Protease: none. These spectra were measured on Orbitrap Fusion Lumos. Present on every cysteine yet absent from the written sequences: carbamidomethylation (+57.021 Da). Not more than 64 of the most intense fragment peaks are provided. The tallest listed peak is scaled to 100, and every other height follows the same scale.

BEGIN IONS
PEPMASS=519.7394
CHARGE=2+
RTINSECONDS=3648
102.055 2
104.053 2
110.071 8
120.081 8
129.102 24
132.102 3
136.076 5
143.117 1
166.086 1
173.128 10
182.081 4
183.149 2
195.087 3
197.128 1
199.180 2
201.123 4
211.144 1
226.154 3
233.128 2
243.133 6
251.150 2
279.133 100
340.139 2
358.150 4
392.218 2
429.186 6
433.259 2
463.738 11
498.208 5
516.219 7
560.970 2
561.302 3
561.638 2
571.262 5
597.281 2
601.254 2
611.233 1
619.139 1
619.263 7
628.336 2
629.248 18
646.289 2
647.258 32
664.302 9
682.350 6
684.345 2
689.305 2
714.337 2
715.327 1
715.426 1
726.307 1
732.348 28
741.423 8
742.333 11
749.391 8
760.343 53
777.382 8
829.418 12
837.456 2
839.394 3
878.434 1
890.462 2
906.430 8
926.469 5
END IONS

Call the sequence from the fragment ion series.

Given a precursor m/z of 519.7394 and a charge of 2+, the neutral mass equals 1037.464 Da.

y series, read from the C-terminus, beginning at water plus a proton (19.018):
y1 182.081: +163.063 = Y
y2 279.133: +97.052 = P
y3 392.218: +113.085 = L/I
Remainder from the last y ion to MH+: 646.25 = a gap that this step does not resolve

b fragments, read from the N-terminus, starting with one proton (1.007):
b2 195.087: +194.080 = a gap, perhaps G + H
b3 358.150: +163.063 = Y
b4 429.186: +71.036 = A
b5 516.219: +87.033 = S
b6 647.258: +131.039 = M
b7 760.343: +113.085 = L/I
Beyond the last b ion, up to the whole peptide (MH+, less water): 260.12 = a gap, perhaps L/I + M(+15.99), or P + Y

Sequence with mass gaps: [194.080 Da]YASMLPY. Each L may be isoleucine.

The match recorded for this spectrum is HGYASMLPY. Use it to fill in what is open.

Gap 194.080 -> HG (194.080)
Calculated mass 1037.464 Da; observed 1037.464 Da.

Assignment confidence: 99%
Fragment assignments: 104.053 M immonium; 110.071 H immonium; 136.076 Y immonium; 182.081 y1; 183.149 int(LP-28); 195.087 b2; 211.144 int(LP); 279.133 y2; 340.139 b3-18; 358.150 b3; 392.218 y3; 429.186 b4; 498.208 b5-18; 516.219 b5; 619.263 a6; 629.248 b6-18; 647.258 b6; 732.348 a7; 742.333 b7-18; 760.343 b7